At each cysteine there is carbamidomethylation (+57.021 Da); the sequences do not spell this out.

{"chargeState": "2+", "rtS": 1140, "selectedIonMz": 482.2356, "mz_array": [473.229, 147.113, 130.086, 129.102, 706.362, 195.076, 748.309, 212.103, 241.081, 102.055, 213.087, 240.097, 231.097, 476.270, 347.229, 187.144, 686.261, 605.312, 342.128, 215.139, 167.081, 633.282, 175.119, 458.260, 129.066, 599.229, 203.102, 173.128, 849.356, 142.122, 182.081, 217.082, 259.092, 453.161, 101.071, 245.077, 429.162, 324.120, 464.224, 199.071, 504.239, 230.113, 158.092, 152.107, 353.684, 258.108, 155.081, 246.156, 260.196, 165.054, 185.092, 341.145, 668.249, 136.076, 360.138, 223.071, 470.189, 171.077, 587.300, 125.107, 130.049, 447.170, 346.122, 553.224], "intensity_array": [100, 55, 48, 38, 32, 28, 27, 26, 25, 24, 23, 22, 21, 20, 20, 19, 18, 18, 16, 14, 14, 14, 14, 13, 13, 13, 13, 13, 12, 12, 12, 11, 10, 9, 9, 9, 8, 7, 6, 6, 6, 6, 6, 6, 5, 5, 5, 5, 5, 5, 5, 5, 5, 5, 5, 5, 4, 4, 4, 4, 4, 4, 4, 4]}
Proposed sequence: QETEESIK (confident)
Molecular formula: C39H66N10O18; Mass error: +1.0 ppm; Intensity explained: 65%; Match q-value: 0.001; Neutral mass: 962.457 Da; Order not shown by the fragments: Q1-E2
Assigned peaks: y1+ at 147.113 | y2+ at 260.196 | y3+ at 347.229 | y4+ at 476.270 | y5+ at 605.312 | y6+ at 706.362 | y6++ at 353.684 | b2+ at 258.108 | y1-H2O+ at 129.102 | y1-NH3+ at 130.086 | y4-H2O+ at 458.260 | y5-H2O+ at 587.300 | b2-H2O+ at 240.097 | b2-NH3+ at 241.081 | b3-H2O+ at 341.145 | b3-NH3+ at 342.128 | b4-H2O+ at 470.189 | b5-H2O+ at 599.229 | b6-H2O+ at 686.261 | a1+ at 101.071 | a2+ at 230.113 | p-H2O++ at 473.229 | int ES-H2O at 199.071 | int ET-CO at 203.102 | int ET-H2O at 213.087 | int ES at 217.082 | int ET at 231.097 | int EE at 259.092 | int EES at 346.122 | int ETE at 360.138 | int TEES at 447.170 | E immonium at 102.055

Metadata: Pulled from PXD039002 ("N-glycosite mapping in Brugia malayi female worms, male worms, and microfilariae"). The sample was taken from Brugia malayi. Sample conditions: material: whole worms; time: adult female; treatment: PNGase F deglycosylation in 18O water; extract: total tryptic peptides (no enrichment). The digesting enzyme was trypsin. The measurements used Q Exactive as the mass spectrometer and HCD for fragmentation.